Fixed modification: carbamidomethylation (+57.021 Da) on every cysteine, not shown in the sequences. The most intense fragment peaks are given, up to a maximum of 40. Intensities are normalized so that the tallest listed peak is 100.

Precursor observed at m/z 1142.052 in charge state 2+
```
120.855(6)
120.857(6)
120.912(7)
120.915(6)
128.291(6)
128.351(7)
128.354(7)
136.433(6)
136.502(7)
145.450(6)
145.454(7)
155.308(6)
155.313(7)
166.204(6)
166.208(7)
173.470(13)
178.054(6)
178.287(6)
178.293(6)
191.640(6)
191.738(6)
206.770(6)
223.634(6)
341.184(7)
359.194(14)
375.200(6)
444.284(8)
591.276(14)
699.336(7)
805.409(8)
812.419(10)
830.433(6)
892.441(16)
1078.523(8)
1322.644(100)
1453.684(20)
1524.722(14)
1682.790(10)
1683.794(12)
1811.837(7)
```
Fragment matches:
b4-H2O	341.184
b4	359.194
y3	375.200
y5	591.276
y7	805.409
b9-H2O	812.419
b9	830.433
y8	892.441
y9	1078.523
y11	1322.644
y12	1453.684
y13	1524.722
y15	1682.790
y15 13C	1683.794
y16	1811.837
First choice: ITSGIEGTAMPFWSTISEAER
P(correct): 0.99
Modifications: none
Molecular formula: C100H155N25O34S
Calculated monoisotopic mass: 2282.0889 Da
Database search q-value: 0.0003
Observed mass: 2282.089 Da

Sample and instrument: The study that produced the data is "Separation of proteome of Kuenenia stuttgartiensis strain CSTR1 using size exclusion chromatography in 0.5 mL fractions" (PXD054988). Species: Candidatus Kuenenia stuttgartensis. Cell extract of the anammox bacterium Kuenenia stuttgartiensis strain CSTR1 was separated by size exclusion chromatography into 0.5 mL fractions. Each fraction and the crude extract were analysed by shotgun proteomics to map protein elution profiles. Sample conditions: run type: fraction series; strain: CSTR1; material: cell extract; extract: size exclusion fraction F3 (0.5 mL); fraction: F3. The protease here was trypsin. These are HCD spectra acquired on Orbitrap Fusion.